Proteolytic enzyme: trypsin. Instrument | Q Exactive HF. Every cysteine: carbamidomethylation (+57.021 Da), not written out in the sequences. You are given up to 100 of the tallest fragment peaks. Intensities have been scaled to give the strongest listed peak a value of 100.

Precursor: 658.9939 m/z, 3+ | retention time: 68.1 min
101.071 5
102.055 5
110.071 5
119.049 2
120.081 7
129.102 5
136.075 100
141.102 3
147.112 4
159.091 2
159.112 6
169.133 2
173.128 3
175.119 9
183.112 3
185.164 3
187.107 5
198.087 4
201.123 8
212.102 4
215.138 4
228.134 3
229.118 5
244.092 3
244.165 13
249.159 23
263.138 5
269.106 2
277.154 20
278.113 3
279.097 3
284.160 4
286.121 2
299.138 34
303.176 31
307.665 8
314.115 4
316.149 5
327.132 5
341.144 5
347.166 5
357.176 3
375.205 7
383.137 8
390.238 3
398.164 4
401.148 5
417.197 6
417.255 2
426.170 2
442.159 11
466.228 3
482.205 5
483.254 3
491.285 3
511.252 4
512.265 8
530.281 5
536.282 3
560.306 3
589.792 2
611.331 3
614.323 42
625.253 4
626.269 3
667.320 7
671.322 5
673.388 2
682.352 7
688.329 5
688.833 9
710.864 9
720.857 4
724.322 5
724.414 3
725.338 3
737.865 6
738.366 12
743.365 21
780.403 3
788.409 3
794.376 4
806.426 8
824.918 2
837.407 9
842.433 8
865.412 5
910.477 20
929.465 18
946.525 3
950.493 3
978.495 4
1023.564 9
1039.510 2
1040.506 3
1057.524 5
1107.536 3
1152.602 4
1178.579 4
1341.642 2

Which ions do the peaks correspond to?
E immonium = 102.055, H immonium = 110.071, y(1)-H2O = 129.102, Y immonium = 136.075, y(1) = 147.112, y(2) = 244.165, a(2) = 299.138, b(2) = 327.132, int PNE = 341.144, int NEI = 357.176, y(3) = 375.205, int GPNE = 398.164, b(3) = 442.159, int PNEIG = 511.252, y(4) = 512.265, y(5) = 611.331, y(12)++ = 682.352, y(13)++ = 710.864, y(6) = 724.414, y(15)++ = 824.918, y(8) = 910.477, y(9) = 1023.564, y(10) = 1152.602

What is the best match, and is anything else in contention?
YYDLGPNEIGELVHMPK - very strong
Probably mixed in: LYITSIDIQSVEPVDQR (3+), giving y(1) = 175.119, b(2) = 277.154, y(2) = 303.176, b(3) = 390.238, b(4) = 491.285, y(5) = 614.323, y(6) = 743.365, b(7) = 806.426, y(7) = 842.433, y(8) = 929.465, y(9) = 1057.524